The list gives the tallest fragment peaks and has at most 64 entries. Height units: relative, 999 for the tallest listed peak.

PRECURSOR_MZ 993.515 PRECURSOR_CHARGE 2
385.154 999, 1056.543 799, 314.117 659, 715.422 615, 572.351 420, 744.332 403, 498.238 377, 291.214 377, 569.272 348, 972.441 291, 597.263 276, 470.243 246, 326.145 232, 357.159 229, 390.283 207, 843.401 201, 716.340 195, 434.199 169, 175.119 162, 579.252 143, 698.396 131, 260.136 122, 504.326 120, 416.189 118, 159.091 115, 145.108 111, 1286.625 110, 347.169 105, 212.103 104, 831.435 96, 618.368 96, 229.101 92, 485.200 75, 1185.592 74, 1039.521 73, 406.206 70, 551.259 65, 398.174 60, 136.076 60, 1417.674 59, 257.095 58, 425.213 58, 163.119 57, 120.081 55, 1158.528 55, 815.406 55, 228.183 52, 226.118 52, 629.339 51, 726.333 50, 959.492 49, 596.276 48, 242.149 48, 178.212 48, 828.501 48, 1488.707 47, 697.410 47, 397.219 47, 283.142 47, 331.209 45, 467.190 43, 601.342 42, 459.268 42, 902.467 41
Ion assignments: 291.21 (y1) | 390.28 (y2) | 504.33 (y3) | 618.37 (y4) | 715.42 (y5) | 828.50 (y6) | 260.14 (b1) | 347.17 (b2) | 434.20 (b3) | 597.26 (b4) | 744.33 (b5) | 843.40 (b6) | 972.44 (b7) | 1158.53 (b8) | 601.34 (y4-NH3) | 698.40 (y5-NH3) | 416.19 (b3-H2O) | 579.25 (b4-H2O) | 406.21 (a3) | 569.27 (a4) | 716.34 (a5) | 815.41 (a6) | 326.15 (int(PNN)) | 398.17 (int(SYF)) | 425.21 (int(PNNV)) | 485.20 (int(SSYF)) | 120.08 (F immonium) | 136.08 (Y immonium) | 159.09 (W immonium) | 145.11 (tag ion)
Candidate peptides:
- [iTRAQ4plex]-N[Deamidated]SSYFVEWIPNNVK[iTRAQ4plex] (prob. 99%)
Monoisotopic mass: 1985.0138 Da; Cleavages seen: 13 of 13; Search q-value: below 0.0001

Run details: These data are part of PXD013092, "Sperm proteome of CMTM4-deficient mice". The sample was obtained from Mus musculus. Sample details: material: sperm; itraq mix: Cmtm4 knockout and wild type. The peptides result from digestion with trypsin. Mass spectrometer: Q Exactive.